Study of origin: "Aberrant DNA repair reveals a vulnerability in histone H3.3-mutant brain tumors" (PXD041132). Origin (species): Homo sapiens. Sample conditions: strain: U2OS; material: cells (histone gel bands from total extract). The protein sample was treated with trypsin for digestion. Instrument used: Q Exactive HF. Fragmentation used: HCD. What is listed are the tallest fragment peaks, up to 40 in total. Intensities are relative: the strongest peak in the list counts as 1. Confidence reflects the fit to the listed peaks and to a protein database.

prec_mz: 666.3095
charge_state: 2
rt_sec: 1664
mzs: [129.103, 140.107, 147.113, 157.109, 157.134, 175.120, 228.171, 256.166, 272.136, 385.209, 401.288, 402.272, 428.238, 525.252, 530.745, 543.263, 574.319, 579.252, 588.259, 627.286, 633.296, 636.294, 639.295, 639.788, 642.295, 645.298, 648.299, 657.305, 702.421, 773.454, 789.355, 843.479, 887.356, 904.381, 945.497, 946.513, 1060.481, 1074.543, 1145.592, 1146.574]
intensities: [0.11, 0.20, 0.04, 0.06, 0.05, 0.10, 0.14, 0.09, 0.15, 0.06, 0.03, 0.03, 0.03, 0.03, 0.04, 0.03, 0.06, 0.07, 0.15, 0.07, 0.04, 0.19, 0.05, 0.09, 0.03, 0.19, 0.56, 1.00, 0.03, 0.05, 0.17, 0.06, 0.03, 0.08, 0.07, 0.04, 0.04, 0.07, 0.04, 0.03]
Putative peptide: RDRDGYSYGSR, probability 0.99
Bonds covered: 5 of 10 | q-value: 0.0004 | Protein: Serine/arginine-rich splicing factor 6 (SRSF6, Q13247) | Residues: 75-85
Fragment matches: 175.120 is y1 | 789.355 is y7 | 904.381 is y8 | 1060.481 is y9 | 530.745 is y9 2+ | 588.259 is y10 2+ | 272.136 is b2 | 428.238 is b3 | 543.263 is b4 | 579.252 is b10 2+ | 157.109 is y1-H2O | 887.356 is y8-NH3 | 525.252 is b4-H2O | 657.305 is prec-H2O 2+